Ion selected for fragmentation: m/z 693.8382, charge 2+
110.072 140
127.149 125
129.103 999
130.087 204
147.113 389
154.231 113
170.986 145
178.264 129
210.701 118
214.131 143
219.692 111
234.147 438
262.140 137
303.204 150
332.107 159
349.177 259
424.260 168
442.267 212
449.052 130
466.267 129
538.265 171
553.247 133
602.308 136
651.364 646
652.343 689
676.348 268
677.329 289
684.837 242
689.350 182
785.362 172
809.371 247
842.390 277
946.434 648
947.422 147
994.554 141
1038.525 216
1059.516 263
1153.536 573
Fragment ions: 147.113 = y1+ +K | 234.147 = y2+ +S | 349.177 = y3+ +D | 602.308 = y6+ +GPV | 214.131 = b2+ +GR | 785.362 = b7+ | 842.390 = b8+ +G | 1038.525 = b10+ +PV | 1153.536 = b11+ +D | 129.103 = y1-H2O+ | 130.087 = y1-NH3+ | 684.837 = p-H2O++
Match: GRPVDEMGPVDSK, secure, 99%
PTMs: none
Share of listed intensity explained: 41%
Termini: one end was not made by the enzyme
Order not fixed by the main ion series: G1-R2, P3-M7, P9-V10

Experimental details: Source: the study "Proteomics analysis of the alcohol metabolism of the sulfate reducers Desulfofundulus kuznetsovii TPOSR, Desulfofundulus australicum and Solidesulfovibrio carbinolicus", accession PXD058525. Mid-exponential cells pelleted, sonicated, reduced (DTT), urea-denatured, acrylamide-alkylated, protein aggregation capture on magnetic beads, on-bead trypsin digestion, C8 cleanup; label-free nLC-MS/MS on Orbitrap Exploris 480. For digestion, trypsin was used. Instrument: Orbitrap Exploris 480, HCD.